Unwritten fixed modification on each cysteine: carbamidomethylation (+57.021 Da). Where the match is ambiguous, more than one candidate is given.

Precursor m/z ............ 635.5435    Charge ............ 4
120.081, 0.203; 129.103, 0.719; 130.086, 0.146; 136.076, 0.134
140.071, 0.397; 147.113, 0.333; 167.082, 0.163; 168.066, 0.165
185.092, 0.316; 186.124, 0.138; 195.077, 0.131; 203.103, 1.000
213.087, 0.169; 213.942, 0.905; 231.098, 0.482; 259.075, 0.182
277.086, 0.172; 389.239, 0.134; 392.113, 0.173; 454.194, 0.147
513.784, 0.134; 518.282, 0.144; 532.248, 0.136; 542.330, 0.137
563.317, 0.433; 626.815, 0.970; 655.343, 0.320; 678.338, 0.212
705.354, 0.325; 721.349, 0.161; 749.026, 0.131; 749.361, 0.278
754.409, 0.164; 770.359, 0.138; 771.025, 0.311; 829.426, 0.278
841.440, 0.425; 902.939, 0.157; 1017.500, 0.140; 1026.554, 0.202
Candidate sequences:
#1 TEM(+15.99)EDLM(+15.99)SSKDDVGKSVHELEK (firm)
Mods: oxidation on M3 and oxidation on M7
Formula: C103H171N27O43S2
Theoretical neutral mass: 2538.1466 Da
Explained intensity: 56%
Protein match: Myosin-9 (MYH9, P35579)
Position in protein: 1504-1525
Taxon: Homo sapiens
Neutral mass: 2538.145 Da
Order not fixed by the main ion series: T1-E2, E4-L6, S8-K10, G14-K15, L20-E21
Identified fragments: a2 at 203.103 | y1-H2O at 129.103 | b2 at 231.098 | y10 2+ at 563.317 | y7 at 841.440 | y1 at 147.113 | y5 at 655.343 | y15 2+ at 829.426 | y12 2+ at 678.338 | y9 at 1026.554 | int EM(+15.99)-H2O at 259.075 | int M(+15.99)ED at 392.113 | int EM(+15.99) at 277.086 | b2-H2O at 213.087 | y6 at 754.409 | y19 3+ at 721.349 | y16 2+ at 902.939 | y1-NH3 at 130.086 | y4 at 518.282 | int GK at 186.124 | y20 3+ at 770.359 | y3 at 389.239 | y9 2+ at 513.784

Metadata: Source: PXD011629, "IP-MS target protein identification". Conditions of this sample: material: SDS-PAGE gel band of immunoprecipitate; treatment: immunoprecipitation with monoclonal antibody; extract: antibody pull-down, in-gel digest. Digestion: trypsin. Dissociation method: HCD.